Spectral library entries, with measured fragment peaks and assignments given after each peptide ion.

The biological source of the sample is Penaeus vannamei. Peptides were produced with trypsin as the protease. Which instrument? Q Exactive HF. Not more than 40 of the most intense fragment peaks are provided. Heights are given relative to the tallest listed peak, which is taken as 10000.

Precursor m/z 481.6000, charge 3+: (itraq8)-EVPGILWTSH
m/z 700.3949: 1396
m/z 687.3937: 1427 (b4)
m/z 533.3173: 2170 (b2)
m/z 509.2975: 1223
m/z 471.7470: 5357
m/z 465.7468: 10000
m/z 462.7404: 1971
m/z 456.7412: 7777
m/z 451.3167: 1694
m/z 447.7362: 1971
m/z 442.7438: 5952
m/z 434.2476: 5899 (b1)
m/z 433.7411: 1259
m/z 433.2633: 2387
m/z 418.2920: 1500
m/z 387.7262: 2671
m/z 387.2245: 1647
m/z 376.2430: 3820
m/z 364.7091: 4834
m/z 363.7024: 1265
m/z 355.7035: 2265
m/z 322.2388: 1231
m/z 321.1948: 4540
m/z 305.2096: 1910 (intact tag)
m/z 294.1699: 1372
m/z 271.6595: 3062
m/z 243.1084: 1465 (y2)
m/z 221.1943: 1475
m/z 203.1834: 2251
m/z 160.0869: 1504
m/z 159.0910: 2342 (imm W)
m/z 158.0809: 1245
m/z 156.0765: 2650 (y1)
m/z 155.0813: 1321
m/z 147.1099: 1644
m/z 141.0927: 1545
m/z 136.0755: 5830
m/z 132.1018: 2220
m/z 130.0651: 1212
m/z 110.0714: 3863 (imm H)
Confidence in the match: almost certain, 98%

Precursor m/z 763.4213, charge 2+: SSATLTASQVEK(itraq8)
m/z 965.5544: 4787 (y6)
m/z 894.5135: 5645 (y5)
m/z 747.4451: 5498
m/z 746.4545: 4139
m/z 745.5029: 8353
m/z 720.4855: 3789
m/z 702.4819: 3744
m/z 679.4244: 3977 (y3)
m/z 663.4348: 3373
m/z 659.3921: 3706
m/z 588.4004: 3795
m/z 580.3550: 5151 (y2)
m/z 491.2892: 3813
m/z 475.3146: 4619
m/z 451.3130: 9252 (y1)
m/z 418.2953: 7358
m/z 362.2650: 3830
m/z 347.1553: 3015 (b4)
m/z 329.1447: 4650 (b4-H2O)
m/z 317.1682: 3137
m/z 305.2072: 7920
m/z 303.1921: 3668
m/z 255.0862: 10000
m/z 253.0800: 5903
m/z 223.2010: 5851
m/z 221.1945: 8668
m/z 219.4377: 6524
m/z 219.1931: 6270
m/z 205.1903: 5288
m/z 203.1835: 8428
m/z 201.1821: 5707
m/z 175.1191: 9231
m/z 160.0874: 4231
m/z 159.1040: 4894
m/z 157.0974: 3512
m/z 147.1096: 8147
m/z 145.0998: 6311
m/z 141.0930: 6647
m/z 139.0866: 5758
m/z 110.0719: 4118
Confidence in the match: almost certain, 99%